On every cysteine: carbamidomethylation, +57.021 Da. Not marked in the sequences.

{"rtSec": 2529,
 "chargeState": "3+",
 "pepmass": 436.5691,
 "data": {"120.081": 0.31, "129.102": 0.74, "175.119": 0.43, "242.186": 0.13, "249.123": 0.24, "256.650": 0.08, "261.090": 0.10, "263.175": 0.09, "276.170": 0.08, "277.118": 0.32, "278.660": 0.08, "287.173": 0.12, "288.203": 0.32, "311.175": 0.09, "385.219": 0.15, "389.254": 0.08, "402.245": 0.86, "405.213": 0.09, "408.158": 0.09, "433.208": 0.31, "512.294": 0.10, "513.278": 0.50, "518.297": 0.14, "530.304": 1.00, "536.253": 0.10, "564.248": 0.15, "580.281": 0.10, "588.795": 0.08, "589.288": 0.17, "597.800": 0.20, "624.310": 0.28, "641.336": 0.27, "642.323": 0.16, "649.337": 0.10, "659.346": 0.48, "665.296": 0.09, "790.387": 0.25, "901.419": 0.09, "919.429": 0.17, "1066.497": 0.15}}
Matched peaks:
m/z 120.081: imm(F)
m/z 175.119: y1
m/z 242.186: b2
m/z 288.203: y2
m/z 389.254: b3
m/z 589.288: y9-NH3^2
Proposed sequence: LKFWDMAQLR [near certain]
Molecular formula: C61H94N16O14S
Monoisotopic mass: 1306.6856 Da
Error: -0.1 ppm
Matched intensity: 15%
Cleavages seen: 4 of 9
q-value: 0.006
From protein: WD repeat-containing protein 55 (WDR55, Q9H6Y2)
Taxon: Homo sapiens
Residues the ladder does not order: L1-K2, W4-Q8

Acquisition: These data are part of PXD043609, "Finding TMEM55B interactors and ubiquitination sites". Taxon: Homo sapiens. The study asks how the lysosomal protein TMEM55B coordinates cellular responses to oxidative stress. GFP-tagged TMEM55B (wild type or the PPXY-motif mutant P66A) was immunoprecipitated from U2OS cells treated with or without sodium arsenite, and the interactors and ubiquitination sites of TMEM55B were identified by mass spectrometry. Recorded for this sample: strain: U2OS; material: cells; genotype: overexpression of TMEM55B-GFP; extract: GFP immunoprecipitation, gel bands. The peptides result from digestion with trypsin. Fragmentation: HCD; instrument: Orbitrap Fusion Lumos.